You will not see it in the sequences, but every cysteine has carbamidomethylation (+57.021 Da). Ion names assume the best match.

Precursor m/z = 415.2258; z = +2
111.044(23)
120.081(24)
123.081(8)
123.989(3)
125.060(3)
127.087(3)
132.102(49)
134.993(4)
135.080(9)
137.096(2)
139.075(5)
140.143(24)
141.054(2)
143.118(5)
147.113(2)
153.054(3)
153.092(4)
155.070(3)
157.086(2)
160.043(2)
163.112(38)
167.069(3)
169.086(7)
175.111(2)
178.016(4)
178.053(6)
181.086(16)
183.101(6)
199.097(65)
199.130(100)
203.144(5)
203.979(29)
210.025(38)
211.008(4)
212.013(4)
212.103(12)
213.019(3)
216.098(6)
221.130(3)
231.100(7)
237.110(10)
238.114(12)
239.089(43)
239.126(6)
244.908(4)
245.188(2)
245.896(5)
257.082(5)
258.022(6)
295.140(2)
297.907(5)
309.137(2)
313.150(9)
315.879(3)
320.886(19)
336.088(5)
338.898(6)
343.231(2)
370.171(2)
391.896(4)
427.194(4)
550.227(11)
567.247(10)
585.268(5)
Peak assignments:
ion	m/z
y1	132.10
b2	212.10
b6-H2O	567.25
b3	313.15
b6	585.27
b4	427.19
b3-H2O	295.14
y2	245.19
Suggested sequence: PNTNTGLL
Confidence in the match: 0.70
Lower-ranked matches: anything else [0.30]

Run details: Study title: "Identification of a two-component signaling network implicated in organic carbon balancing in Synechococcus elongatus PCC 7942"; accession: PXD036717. Biological source: Synechococcus elongatus PCC 7942 = FACHB-805. Experimental condition: strain: PCC 7942; material: cells; genotype: sucrose export strain (CscB-SPS); extract: streptavidin-enriched biotinylated proteins; comparison: ManS-APEX2 bait versus parent strain without fusion. For digestion, trypsin was used. Data were collected on Q Exactive. The peak lists were processed by MaxQuant, which moves fragments of known charge to their 1+ m/z.